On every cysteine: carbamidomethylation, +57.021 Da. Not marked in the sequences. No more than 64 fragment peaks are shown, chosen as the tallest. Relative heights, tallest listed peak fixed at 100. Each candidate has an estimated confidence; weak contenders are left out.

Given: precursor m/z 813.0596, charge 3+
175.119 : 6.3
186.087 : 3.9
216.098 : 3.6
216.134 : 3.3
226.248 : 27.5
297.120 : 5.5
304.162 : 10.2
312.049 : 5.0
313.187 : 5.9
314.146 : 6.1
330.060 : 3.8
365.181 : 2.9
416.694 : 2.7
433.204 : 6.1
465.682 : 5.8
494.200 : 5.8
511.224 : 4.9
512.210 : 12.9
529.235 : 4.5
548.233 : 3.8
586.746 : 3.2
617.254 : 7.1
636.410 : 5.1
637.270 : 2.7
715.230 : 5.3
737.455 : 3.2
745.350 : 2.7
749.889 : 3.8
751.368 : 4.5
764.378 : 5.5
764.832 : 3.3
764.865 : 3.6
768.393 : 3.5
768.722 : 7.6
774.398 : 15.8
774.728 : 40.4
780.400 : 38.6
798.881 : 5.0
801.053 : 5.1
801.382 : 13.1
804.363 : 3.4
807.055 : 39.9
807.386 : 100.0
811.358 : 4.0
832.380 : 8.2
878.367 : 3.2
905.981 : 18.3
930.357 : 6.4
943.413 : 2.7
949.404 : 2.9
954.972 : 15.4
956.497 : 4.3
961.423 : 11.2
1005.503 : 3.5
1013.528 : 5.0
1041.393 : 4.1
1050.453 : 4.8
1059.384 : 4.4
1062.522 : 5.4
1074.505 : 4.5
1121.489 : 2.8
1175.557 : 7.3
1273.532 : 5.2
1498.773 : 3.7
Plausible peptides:
1) QGQNTPSKPLLTIESKS(ph)DEER (99%)
Modified residues: phosphorylation on S17 | Formula: C98H166N29O41P | Explained intensity: 70% | Cleavages seen: 13 of 20 | Precursor neutral mass: 2436.157 Da | Residues whose order the peaks leave open: Q1-G2, P6-K8, P9-L11, I13-E14, S15-K16
Assignments: y(1) at 175.119, b(2) at 186.087, int(NT) at 216.098, int(SK) at 216.134, b(3)-NH3 at 297.120, y(2) at 304.162, int(PSK) at 313.187, b(3) at 314.146, y(7)-H3PO4 2+ at 416.694, y(3) at 433.204, y(7) 2+ at 465.682, b(5)-H2O at 511.224, b(5)-NH3 at 512.210, b(5) at 529.235, y(4) at 548.233, y(9) 2+ at 586.746, y(5)-H3PO4 at 617.254, int(PSKPLL) at 636.410, y(10) 2+ at 637.270, y(5) at 715.230, y(6)-H3PO4 at 745.350, y(13)-H3PO4 2+ at 749.889, y(19) 3+ at 751.368, precursor-H3PO4 3+ at 780.400, y(13) 2+ at 798.881, precursor-H2O 3+ at 807.055, precursor-NH3 3+ at 807.386, y(7)-H3PO4 at 832.380, y(16)-H3PO4 2+ at 905.981, y(7) at 930.357, y(16) 2+ at 954.972, y(17)-H3PO4 2+ at 956.497, y(8)-H3PO4 at 961.423, y(17) 2+ at 1005.503, y(18)-H3PO4 2+ at 1013.528, y(8)-H2O at 1041.393, y(18) 2+ at 1062.522, y(9)-H3PO4 at 1074.505, y(10)-H3PO4 at 1175.557, y(10) at 1273.532, y(13)-H3PO4 at 1498.773

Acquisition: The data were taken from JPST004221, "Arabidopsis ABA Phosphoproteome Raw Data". Sample source (organism): Arabidopsis thaliana. Sample conditions: strain: Col-0; genotype: wild type; material: shoot; treatment: abscisic acid (ABA); dose: 50 µM; time: 90 min; extract: phosphopeptide enrichment (HAMMOC). The peptides come from proteins digested with trypsin. Fragmentation: HCD; instrument: Q Exactive.